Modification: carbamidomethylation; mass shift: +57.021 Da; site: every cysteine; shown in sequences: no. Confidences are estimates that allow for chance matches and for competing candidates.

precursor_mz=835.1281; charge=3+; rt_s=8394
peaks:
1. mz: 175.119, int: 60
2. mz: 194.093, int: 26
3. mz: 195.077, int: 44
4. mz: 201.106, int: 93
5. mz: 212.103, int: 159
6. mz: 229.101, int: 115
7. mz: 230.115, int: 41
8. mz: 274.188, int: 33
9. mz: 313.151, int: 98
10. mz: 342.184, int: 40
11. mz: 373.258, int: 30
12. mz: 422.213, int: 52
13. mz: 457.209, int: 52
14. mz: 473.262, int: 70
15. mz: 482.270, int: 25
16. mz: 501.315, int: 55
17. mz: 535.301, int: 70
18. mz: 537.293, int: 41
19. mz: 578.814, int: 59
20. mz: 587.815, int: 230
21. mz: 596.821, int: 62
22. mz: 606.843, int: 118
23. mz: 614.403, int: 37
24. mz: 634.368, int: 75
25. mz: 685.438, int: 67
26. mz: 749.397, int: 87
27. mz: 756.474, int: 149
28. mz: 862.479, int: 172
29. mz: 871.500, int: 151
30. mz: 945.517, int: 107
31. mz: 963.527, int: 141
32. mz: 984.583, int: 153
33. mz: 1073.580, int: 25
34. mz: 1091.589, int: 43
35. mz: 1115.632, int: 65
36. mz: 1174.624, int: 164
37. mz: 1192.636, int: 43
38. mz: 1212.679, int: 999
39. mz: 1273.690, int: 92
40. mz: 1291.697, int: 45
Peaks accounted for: 175.119 y1 | 274.188 y2 | 373.258 y3 | 501.315 y4 | 614.403 y5 | 685.438 y6 | 756.474 y7 | 871.500 y8 | 984.583 y9 | 1115.632 y10 | 1212.679 y11 | 606.843 y11++ | 422.213 b4 | 535.301 b5 | 634.368 b6 | 749.397 b7 | 862.479 b8 | 963.527 b9 | 482.270 b9++ | 1091.589 b10 | 1192.636 b11 | 596.821 b11++ | 1291.697 b12 | 945.517 b9-H2O | 473.262 b9-H2O++ | 1073.580 b10-H2O | 537.293 b10-H2O++ | 1174.624 b11-H2O | 587.815 b11-H2O++ | 1273.690 b12-H2O | 201.106 int. PM-CO | 212.103 int. TQ-H2O | 229.101 int. PM | 230.115 int. TQ | 342.184 int. PML | 457.209 int. PMLD
Peptide: NGIHIVDLTQTVPMLDAALQVVR [99%]
Mods: none; Precursor mass error: -0.1 ppm; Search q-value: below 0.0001

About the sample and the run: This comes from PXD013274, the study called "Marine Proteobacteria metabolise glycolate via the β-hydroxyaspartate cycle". Organism(s): Paracoccus denitrificans PD1222. Sample conditions: strain: PD1222; material: cells; time: mid-exponential phase; extract: SDS lysate, tryptic peptides (SP3). Digested with trypsin. The instrument was Q Exactive.